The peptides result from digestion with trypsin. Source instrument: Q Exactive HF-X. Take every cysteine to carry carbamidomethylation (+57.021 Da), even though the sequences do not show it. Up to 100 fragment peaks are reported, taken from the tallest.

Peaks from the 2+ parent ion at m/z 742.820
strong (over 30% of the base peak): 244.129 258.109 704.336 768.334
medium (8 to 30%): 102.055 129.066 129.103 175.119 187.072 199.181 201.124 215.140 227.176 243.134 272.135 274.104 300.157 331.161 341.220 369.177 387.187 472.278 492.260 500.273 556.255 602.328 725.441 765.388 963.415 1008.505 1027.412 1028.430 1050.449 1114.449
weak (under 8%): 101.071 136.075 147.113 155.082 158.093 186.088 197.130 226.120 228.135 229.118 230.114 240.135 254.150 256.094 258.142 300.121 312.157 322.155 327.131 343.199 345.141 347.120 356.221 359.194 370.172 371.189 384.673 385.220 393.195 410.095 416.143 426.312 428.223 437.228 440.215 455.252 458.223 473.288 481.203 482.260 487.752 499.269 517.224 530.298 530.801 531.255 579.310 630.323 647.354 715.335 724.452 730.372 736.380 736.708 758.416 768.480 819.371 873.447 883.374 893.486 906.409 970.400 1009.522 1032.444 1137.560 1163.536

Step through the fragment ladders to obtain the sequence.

Precursor neutral mass is 1483.625 Da (m/z 742.820, charge state 2+).

Here is the y series, read from the C-terminus and starting from water plus a proton (19.018):
y1 175.119: +156.101 = R
y2 322.155: +147.036 = M(+15.99)
y3 393.195: +71.040 = A
y4 556.255: +163.060 = Y
y6 768.334: +212.079 = tentatively D + P, order unknown
y7 883.374: +115.040 = D
y8 970.400: +87.026 = S
y9 1027.412: +57.012 = G
y10 1114.449: +87.037 = S
Remaining mass between the last y ion and MH+: 370.18 = a stretch that the mass alone does not identify

b ladder as read from the N-terminus, with a proton (1.007) as the base:
b? 129.066: +128.059 = tentatively Q, or A + G, order unknown
b? 258.109: +129.043 = E
b? 371.189: +113.080 = L/I
b? 458.223: +87.034 = S

Putting the steps together: [128.059 Da]ELSGSD[212.079 Da]YAM[Oxidation]R. This is not a full sequence. Leu and Ile weigh the same, so both are written L.

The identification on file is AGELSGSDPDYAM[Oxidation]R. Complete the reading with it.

AG accounts for the 128.059 gap (calc. 128.059).
PD accounts for the 212.079 gap (calc. 212.080).
Whole peptide: calculated 1483.625 Da, measured 1483.625.

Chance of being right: 99%
Assigned peaks:
ion	m/z
a2+	101.07
imm(E)	102.06
b2+	129.07
imm(Y)	136.08
y1-NH3+	158.09
y1+	175.12
a3+	230.11
b3+	258.11
int SDP	300.12
int GEL	300.16
y2+	322.16
a4+	343.20
int SGSD	347.12
b4+	371.19
int GELS	387.19
y3+	393.20
b5-H2O+	440.22
b5+	458.22
y4-CH4SO+	492.26
y4+	556.26
y6-CH4SO+	704.34
y6+	768.33
y7+	883.37
y9-CH4SO+	963.42
y8+	970.40
y9+	1027.41
y10-CH4SO+	1050.45
y10+	1114.45
y11-CH4SO+	1163.54